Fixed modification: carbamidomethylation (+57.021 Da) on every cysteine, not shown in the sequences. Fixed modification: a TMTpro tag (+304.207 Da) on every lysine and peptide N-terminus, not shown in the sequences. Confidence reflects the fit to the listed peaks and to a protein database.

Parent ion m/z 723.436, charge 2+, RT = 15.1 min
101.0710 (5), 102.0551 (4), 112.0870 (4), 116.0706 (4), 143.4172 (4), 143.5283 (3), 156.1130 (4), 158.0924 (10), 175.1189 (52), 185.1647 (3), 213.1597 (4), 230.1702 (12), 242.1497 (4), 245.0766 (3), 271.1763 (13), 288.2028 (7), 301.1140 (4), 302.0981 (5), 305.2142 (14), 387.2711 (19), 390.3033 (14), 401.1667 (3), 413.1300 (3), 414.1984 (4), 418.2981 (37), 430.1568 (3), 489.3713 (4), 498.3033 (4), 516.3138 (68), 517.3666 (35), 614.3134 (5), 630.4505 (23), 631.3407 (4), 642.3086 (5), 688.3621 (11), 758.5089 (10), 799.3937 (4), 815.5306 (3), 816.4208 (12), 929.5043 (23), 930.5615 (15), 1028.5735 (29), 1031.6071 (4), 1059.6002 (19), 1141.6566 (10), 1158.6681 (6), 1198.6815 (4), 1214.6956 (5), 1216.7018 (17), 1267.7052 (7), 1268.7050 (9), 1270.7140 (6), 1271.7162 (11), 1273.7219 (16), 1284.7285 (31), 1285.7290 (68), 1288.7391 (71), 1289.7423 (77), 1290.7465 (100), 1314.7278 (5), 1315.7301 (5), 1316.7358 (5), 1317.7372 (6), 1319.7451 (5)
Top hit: LVLQGDEVLR 99%
Modified residues: only the fixed ones
Monoisotopic mass: 1444.8574 Da
Intensity explained: 50%
Protein match: GEM-interacting protein (Gmip, Q6PGG2)
Species: Mus musculus
Measured neutral mass: 1444.857 Da
Order not shown by the fragments: none
Explained peaks: 101.0710 imm Q, 102.0551 imm E, 112.0870 imm R-NH3, 158.0924 y1-NH3, 175.1189 y1, 185.1647 int(VL-CO), 213.1597 int(VL), 242.1497 int(LQ), 245.0766 int(DE), 271.1763 y2-NH3, 288.2028 y2, 301.1140 int(QGD), 302.0981 int(GDE), 305.2142 cleaved tag, 387.2711 y3, 390.3033 a1, 401.1667 int(GDEV), 414.1984 int(LQGD), 418.2981 b1, 430.1568 int(QGDE), 489.3713 a2, 498.3033 y4-H2O, 516.3138 y4, 517.3666 b2, 614.3134 y5-NH3, 630.4505 b3, 631.3407 y5, 688.3621 y6, 758.5089 b4, 799.3937 y7-NH3, 815.5306 b5, 816.4208 y7, 929.5043 y8, 930.5615 b6, 1028.5735 y9, 1031.6071 a7, 1059.6002 b7, 1158.6681 b8

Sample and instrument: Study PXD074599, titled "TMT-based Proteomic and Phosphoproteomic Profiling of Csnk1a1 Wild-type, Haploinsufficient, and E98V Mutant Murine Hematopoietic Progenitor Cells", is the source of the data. The biological material was derived from Mus musculus. Recorded for this sample: material: hematopoietic progenitor cells; extract: total proteome; mixed genotypes: Csnk1a1 wild type, heterozygous floxed, haploinsufficient, E98V mutant; fraction: 28. enzyme=trypsin. The instrument in this experiment was Orbitrap Exploris 480; ions were fragmented by HCD.